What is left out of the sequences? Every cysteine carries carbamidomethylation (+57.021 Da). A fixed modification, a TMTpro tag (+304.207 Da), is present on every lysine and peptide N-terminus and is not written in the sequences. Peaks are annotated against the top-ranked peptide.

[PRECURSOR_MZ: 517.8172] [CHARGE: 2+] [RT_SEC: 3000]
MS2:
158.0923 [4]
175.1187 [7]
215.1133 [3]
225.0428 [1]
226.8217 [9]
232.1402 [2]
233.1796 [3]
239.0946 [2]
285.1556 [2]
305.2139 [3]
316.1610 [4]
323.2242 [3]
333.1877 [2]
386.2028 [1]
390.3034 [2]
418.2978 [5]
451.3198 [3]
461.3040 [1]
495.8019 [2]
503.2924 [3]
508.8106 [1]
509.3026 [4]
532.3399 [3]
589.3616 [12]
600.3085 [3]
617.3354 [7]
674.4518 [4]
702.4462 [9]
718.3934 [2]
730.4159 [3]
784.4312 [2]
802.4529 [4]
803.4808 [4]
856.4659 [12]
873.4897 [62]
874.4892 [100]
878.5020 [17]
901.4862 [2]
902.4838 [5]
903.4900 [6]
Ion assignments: {"175.1187": "y1 +R", "232.1402": "y2 +G", "333.1877": "y3 +T", "503.2924": "y5 +GL", "617.3354": "y6 +N", "418.2978": "b1 +L", "532.3399": "b2 +N", "589.3616": "b3 +G", "702.4462": "b4 +L", "158.0923": "y1-NH3", "215.1133": "y2-NH3", "316.1610": "y3-NH3", "600.3085": "y6-NH3", "390.3034": "a1", "674.4518": "a4", "508.8106": "p-H2O 2+", "509.3026": "p-NH3 2+", "285.1556": "int(NGL)", "386.2028": "int(NGLT)", "305.2139": "intact tag"}
Best hit: LNGLTGR
Confidence: 99%
Modifications: only the fixed ones
Intensity explained: 25%
Observed mass: 1033.620 Da
Order not fixed by the main ion series: none

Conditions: For digestion, trypsin was used. The peptides were measured on Orbitrap Fusion Lumos.